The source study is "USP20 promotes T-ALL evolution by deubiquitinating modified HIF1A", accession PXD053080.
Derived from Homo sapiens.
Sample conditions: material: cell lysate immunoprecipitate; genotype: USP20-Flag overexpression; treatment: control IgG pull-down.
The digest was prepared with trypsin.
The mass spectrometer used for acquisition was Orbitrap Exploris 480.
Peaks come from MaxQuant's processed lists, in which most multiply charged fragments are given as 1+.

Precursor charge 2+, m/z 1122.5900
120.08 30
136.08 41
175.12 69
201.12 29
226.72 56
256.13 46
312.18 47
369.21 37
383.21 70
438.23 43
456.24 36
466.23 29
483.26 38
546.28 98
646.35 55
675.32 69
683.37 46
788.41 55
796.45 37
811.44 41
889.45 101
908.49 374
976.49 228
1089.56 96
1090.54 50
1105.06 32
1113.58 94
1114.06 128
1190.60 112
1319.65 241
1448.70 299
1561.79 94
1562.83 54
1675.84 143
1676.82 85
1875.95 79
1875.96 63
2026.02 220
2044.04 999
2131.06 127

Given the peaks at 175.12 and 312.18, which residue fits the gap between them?
Difference 137.06, in line with histidine (H) (residue mass 137.06).

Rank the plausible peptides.
ISPASLNLEETLSTLEYAHR
Assignment confidence: 0.90

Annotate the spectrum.
2044.04 y18; 908.49 b9-NH3; 1448.70 y12; 1319.65 y11; 976.49 y8; 2026.02 y18-H2O; 1675.84 y14; 1114.06 prec-NH3(2+); 2131.06 y19; 1190.60 y10; 889.45 y7; 546.28 y4; 1089.56 y9; 1113.58 prec-H2O(2+); 1561.79 y13; 1875.95 y16; 383.21 y3; 175.12 y1; 675.32 y5; 788.41 y6; 312.18 y2; 256.13 SPA internal; 683.37 b7; 438.23 b5-H2O; 136.08 imm(Y); 483.26 PASLN internal; 369.21 b4; 796.45 b8; 456.24 b5; 201.12 b2

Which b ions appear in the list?
b2, b4, b5, b7 and b8.

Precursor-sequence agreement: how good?
Since the calculated m/z is 1122.5790, the error works out to +9.8 ppm.